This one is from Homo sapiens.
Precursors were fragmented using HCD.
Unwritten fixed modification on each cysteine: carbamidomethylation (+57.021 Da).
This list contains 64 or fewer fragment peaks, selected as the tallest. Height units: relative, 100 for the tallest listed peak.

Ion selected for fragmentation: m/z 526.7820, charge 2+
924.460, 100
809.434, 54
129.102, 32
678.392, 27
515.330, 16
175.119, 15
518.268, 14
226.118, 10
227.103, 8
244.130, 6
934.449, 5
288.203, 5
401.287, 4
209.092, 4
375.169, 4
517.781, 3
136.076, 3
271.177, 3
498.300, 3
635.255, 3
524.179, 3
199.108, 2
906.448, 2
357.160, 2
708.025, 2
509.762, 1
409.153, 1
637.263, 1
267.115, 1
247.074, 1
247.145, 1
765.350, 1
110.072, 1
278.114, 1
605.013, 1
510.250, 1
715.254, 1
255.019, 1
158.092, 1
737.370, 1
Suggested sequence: KDMYNIIR - 99%
Calculated monoisotopic mass: 1051.5485 Da
Protein's organism: Homo sapiens
Peak identities: y7 (924.460); y6 (809.434); y5 (678.392); y4 (515.330); y1 (175.119); parent-NH3²⁺ (518.268); b2-H2O (226.118); b2-NH3 (227.103); b2 (244.130); y2 (288.203); y3 (401.287); b3 (375.169); parent-H2O²⁺ (517.781); immonium Y (136.076); y2-NH3 (271.177); y4-NH3 (498.300); b5-NH3 (635.255); DMYN internal (524.179); y7-H2O (906.448); b3-H2O (357.160); MYN internal (409.153); DM internal (247.074); YN internal (278.114); y1-NH3 (158.092)